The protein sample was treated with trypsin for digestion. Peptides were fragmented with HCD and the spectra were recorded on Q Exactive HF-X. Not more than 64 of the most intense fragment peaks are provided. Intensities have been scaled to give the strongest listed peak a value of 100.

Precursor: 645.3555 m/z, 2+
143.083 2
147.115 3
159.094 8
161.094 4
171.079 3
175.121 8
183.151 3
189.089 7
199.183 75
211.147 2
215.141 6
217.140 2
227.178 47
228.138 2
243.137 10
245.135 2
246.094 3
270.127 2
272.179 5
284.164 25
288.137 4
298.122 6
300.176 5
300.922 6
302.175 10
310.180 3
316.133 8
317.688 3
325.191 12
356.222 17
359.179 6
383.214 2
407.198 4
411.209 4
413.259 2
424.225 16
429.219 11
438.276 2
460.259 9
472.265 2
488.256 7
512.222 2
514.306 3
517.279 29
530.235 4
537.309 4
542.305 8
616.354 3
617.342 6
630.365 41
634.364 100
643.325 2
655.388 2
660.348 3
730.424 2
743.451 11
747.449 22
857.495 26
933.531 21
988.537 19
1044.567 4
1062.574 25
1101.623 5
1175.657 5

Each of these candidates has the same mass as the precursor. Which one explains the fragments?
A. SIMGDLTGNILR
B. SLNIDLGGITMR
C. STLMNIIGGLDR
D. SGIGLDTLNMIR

Choice C (STLMNIIGGLDR). The number of matched b and y ions is 1 for A, 1 for B, 11 for C and 1 for D.

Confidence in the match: almost certain
Labelled peaks: a2 at 161.094 | b2-H2O at 171.079 | y1 at 175.121 | b2 at 189.089 | internal-IGG at 228.138 | b3-H2O at 284.164 | b3 at 302.175 | internal-LMN at 359.179 | y4 at 460.259 | internal-LMNI at 472.265 | y5 at 517.279 | b5-NH3 at 530.235 | y10-H2O^2+ at 542.305 | y6 at 630.365 | b6-NH3 at 643.325 | b6 at 660.348 | y7 at 743.451 | y8 at 857.495 | y9 at 988.537 | y10 at 1101.623
Apparently also in the isolation window: ILEWLPINYK (2+), giving y1 at 147.115 | b2 at 227.178 | y2 at 310.180 | b3 at 356.222 | y3 at 424.225 | y4 at 537.309 | y5 at 634.364 | b5 at 655.388 | y6 at 747.449 | y7 at 933.531 | y8 at 1062.574 | y9 at 1175.657